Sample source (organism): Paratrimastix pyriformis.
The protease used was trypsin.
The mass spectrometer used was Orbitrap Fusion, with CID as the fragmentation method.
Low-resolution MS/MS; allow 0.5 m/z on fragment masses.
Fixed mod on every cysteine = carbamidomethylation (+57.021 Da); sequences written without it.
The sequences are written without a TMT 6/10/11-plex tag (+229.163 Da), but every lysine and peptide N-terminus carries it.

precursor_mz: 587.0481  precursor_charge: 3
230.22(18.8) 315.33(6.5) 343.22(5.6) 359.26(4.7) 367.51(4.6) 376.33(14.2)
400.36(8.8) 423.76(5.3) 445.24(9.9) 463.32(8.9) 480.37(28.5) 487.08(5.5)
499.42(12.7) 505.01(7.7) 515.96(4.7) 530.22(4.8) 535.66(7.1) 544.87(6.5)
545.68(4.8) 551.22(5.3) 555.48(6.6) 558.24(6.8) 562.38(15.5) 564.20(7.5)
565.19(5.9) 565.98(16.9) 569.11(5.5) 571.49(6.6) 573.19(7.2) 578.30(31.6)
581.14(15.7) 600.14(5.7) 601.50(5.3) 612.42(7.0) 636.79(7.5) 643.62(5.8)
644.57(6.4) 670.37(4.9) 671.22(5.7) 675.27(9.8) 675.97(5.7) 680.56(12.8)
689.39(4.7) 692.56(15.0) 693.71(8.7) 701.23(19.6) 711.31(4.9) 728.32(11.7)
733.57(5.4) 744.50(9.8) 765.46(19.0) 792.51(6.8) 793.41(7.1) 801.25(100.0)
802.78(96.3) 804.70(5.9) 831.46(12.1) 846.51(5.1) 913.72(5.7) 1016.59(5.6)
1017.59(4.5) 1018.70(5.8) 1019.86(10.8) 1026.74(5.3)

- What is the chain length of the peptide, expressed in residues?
  Residues: 9.

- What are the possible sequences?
    EQAIELLKK [99%]

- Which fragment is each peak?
  376.33: y(1)
480.37: y(4)++
530.22: a(3)
544.87: y(5)++
558.24: b(3)
581.14: parent-H2O+++
601.50: y(6)++
692.56: b(8)++
701.23: y(8)++
733.57: y(2)
846.51: y(3)
1026.74: b(7)

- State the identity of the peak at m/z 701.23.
  The ion y(8)++ gives the peak at m/z 701.23; it corresponds to the last 8 residues (QAIELLKK), charge 2+.

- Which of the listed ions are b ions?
  b3, b7 and b8.